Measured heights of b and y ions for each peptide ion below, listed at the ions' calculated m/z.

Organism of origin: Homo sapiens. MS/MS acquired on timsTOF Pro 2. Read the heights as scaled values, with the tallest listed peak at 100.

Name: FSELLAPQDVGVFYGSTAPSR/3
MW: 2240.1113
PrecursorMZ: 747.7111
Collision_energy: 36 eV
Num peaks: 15
359.204 46 y3
477.234 86 b4
531.289 100 y5
618.321 55 y6
661.356 67 b6
675.342 23 y7
790.889 98 y15^2
838.405 66 y8
886.467 47 b8
939.491 28 y18^2
985.474 60 y9
1084.542 60 y10
1141.564 64 y11
1157.584 50 b11
1355.659 40 y13

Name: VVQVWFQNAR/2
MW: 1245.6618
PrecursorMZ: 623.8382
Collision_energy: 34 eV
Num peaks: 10
327.203 100 b3
360.199 52 y3
426.271 75 b4
488.258 65 y4
612.350 63 b5
635.326 71 y5
759.419 30 b6
821.405 68 y6
920.474 71 y7
1048.532 54 y8

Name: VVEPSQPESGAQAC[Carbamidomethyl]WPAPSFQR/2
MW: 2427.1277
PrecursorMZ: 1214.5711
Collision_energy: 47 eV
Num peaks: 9
303.178 100 y2
634.331 29 y5
640.330 67 b6
802.421 80 y7
953.457 51 b9
988.500 58 y8
1219.568 71 y10
1626.722 42 b15
1691.760 42 y15

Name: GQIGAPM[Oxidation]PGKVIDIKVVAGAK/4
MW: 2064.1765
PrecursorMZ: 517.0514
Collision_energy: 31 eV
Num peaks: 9
275.171 71 y3
336.724 90 y7^2
346.208 69 y4
544.345 73 y6
672.440 100 y7
697.940 87 y14^2
785.524 26 y8
900.551 66 y9
1013.635 41 y10

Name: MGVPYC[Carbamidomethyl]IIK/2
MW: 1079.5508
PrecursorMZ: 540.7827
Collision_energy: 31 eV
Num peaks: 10
260.197 9 y2
288.138 8 b3
373.281 11 y3
533.312 15 y4
696.375 21 y5
708.284 9 b6
793.428 100 y6
892.496 7 y7
934.453 5 b8
949.518 17 y8

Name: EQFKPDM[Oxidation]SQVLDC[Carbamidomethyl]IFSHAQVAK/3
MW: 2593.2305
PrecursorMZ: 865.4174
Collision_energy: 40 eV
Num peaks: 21
444.240 68 y8^2
490.213 97 b8^2
500.782 66 y9^2
516.314 30 y5
533.272 56 b4
580.798 52 y10^2
603.777 60 b10^2
630.325 31 b5
638.311 100 y11^2
653.373 32 y6
694.853 57 y12^2
740.405 29 y7
887.473 46 y8
892.387 31 b7
1000.557 45 y9
1031.490 42 y18^2
1039.969 63 b17^2
1160.588 31 y10
1206.546 26 b10
1224.570 47 b21^2
1275.615 43 y11

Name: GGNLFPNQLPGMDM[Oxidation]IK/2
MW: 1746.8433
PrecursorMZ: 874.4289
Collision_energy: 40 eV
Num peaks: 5
489.246 100 b5
807.374 64 y7
920.458 76 y8
941.484 38 b9
1259.612 64 y11

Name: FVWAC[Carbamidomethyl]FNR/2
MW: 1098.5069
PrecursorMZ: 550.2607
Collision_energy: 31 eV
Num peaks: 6
433.223 52 b3
436.230 40 y3
596.261 9 y4
667.298 78 y5
853.377 100 y6
952.446 48 y7

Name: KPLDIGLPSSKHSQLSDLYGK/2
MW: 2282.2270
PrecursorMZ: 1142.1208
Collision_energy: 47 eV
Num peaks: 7
682.341 71 y6
737.456 57 b7
1008.572 100 b10
1010.515 24 y9
1147.574 21 y10
1275.669 78 y11
1659.870 7 y15

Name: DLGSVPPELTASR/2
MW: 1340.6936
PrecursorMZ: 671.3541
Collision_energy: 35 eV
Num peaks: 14
229.118 18 b2
286.140 31 b3
333.188 13 y3
373.172 30 b4
434.236 9 y4
472.240 13 b5
547.320 9 y5
569.293 8 b6
773.415 48 y7
870.468 100 y8
908.472 7 b9
969.536 19 y9
1056.568 4 y10
1113.590 18 y11